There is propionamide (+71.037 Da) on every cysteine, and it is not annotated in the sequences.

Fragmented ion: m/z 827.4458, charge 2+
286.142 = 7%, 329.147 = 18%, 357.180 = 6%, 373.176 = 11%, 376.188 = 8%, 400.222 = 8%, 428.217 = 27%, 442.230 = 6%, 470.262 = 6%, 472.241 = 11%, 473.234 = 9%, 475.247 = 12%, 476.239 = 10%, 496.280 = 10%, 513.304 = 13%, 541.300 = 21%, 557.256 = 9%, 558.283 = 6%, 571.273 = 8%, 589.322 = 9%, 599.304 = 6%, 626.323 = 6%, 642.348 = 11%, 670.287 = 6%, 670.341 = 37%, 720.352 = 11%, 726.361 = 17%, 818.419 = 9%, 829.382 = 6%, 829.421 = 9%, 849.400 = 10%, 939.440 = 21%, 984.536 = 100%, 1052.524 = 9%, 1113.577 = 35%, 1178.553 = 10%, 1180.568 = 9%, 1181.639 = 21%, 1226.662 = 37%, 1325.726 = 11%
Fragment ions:
476.239	y4
589.322	y5
984.536	y9
1113.577	y10
1226.662	y11
1325.726	y12
329.147	b4
428.217	b5
541.300	b6
670.341	b7
400.222	a5
513.304	a6
642.348	a7
818.419	prec-H2O++
286.142	int. GEV
357.180	int. AGEV
Call: AAGEVLEPANLLAEEK (confidence 90%)
Modified residues: none
Monoisotopic mass: 1652.8621 Da
Precursor mass error: +9.0 ppm
Intensity explained: 60%
Bond coverage: 6 of 15
Protein: V-type proton ATPase subunit D (ATP6V1D, Q9Y5K8)
Position in protein: 225-240
Observed mass: 1652.877 Da
Residues the ladder does not order: A1-E4, P8-L11, A13-K16

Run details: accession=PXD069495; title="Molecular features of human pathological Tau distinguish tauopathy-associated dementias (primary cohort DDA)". Species of origin: Homo sapiens. Conditions of this sample: material: cerebral cortex; clinical group: chronic traumatic encephalopathy; extract: sarkosyl-insoluble fraction. Enzyme: trypsin. Data were collected on timsTOF Pro.